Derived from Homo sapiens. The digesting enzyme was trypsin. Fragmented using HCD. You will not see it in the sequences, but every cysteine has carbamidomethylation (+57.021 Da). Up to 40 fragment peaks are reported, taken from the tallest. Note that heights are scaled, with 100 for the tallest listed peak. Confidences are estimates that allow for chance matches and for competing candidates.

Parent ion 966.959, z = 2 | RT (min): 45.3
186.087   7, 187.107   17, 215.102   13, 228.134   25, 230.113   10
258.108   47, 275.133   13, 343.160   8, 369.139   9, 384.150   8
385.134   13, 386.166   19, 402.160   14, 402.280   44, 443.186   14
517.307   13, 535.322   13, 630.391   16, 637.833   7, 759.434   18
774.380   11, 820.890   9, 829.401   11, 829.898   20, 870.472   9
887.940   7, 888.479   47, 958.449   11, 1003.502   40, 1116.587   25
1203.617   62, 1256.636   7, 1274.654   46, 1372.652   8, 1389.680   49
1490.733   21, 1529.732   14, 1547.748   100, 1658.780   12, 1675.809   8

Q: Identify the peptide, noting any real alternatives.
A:
* (+43.01)-DVQGTDASLDEELDRVK [99%]

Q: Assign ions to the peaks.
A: 186.087 -> internal QG, 228.134 -> internal VQ, 230.113 -> a2, 258.108 -> b2, 369.139 -> b3-NH3, 386.166 -> b3, 402.160 -> internal QGTD, 402.280 -> y3, 443.186 -> b4, 517.307 -> y4, 630.391 -> y5, 637.833 -> y11^2+, 759.434 -> y6, 774.380 -> y14^2+, 829.401 -> y15-H2O^2+, 829.898 -> y15-NH3^2+, 870.472 -> y7-H2O, 887.940 -> y16^2+, 888.479 -> y7, 958.449 -> p-NH3^2+, 1003.502 -> y8, 1116.587 -> y9, 1203.617 -> y10, 1256.636 -> y11-H2O, 1274.654 -> y11, 1372.652 -> y12-NH3, 1389.680 -> y12, 1490.733 -> y13, 1529.732 -> y14-H2O, 1547.748 -> y14, 1658.780 -> y15-NH3, 1675.809 -> y15

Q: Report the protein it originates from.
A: Stomatin-like protein 2, mitochondrial (STOML2, Q9UJZ1), residues 338 to 354.

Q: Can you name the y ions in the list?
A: y3, y4, y5, y6, y7, y8, y9, y10, y11, y12, y13, y14, y15 and y16.

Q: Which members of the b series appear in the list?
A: b2, b3 and b4.